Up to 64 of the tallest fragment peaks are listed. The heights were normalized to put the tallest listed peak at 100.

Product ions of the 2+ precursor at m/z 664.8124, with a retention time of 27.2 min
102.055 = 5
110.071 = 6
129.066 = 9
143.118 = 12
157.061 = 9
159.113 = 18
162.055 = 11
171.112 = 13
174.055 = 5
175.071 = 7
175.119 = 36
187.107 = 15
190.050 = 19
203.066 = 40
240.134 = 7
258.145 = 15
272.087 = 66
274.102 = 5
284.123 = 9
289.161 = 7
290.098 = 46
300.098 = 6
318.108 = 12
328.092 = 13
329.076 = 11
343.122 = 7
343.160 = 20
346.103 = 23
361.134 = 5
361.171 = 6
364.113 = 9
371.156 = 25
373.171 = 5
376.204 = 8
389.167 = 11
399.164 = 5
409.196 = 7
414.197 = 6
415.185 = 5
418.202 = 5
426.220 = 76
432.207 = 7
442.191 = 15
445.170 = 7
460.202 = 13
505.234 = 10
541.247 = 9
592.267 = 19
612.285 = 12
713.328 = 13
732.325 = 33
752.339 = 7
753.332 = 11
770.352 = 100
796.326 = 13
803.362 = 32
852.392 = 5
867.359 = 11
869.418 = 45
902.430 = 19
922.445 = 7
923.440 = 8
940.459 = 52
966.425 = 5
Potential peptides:
- SDSVAVGTADHNR [confident, 99%]
Molecular formula: C52H85N19O22
Calculated mass: 1327.6117 Da
Cleavages seen: 11 of 12
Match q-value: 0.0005
Termini: one end was not made by the enzyme
Residues whose order the peaks leave open: S1-D2
Ion assignments: 770.35 = y7+; 426.22 = y3+; 272.09 = b3-H2O+; 940.46 = y9+; 290.10 = b3+; 869.42 = y8+; 203.07 = b2+; 175.12 = y1+; 371.16 = b4-H2O+; 159.11 = internal SV-CO; 442.19 = b5-H2O+; 187.11 = internal SV; 258.15 = internal SVA; 713.33 = y6+; 171.11 = internal VA; 460.20 = b5+; 612.29 = y5+; 143.12 = internal VA-CO; 753.33 = y7-NH3+; 389.17 = b4+; 541.25 = y4+; 289.16 = y2+; 175.07 = a2+; 752.34 = y7-H2O+; 922.45 = y9-H2O+; 409.20 = y3-NH3+; 432.21 = a5+; 240.13 = internal SVA-H2O; 361.17 = a4+; 110.07 = immonium H; 373.17 = internal DSVA; 852.39 = y8-NH3+

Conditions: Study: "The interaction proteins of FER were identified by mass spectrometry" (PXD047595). Sampled organism(s): Arabidopsis thaliana. The proteins underwent trypsin digestion. Note that the data were acquired on Q Exactive Plus with HCD fragmentation.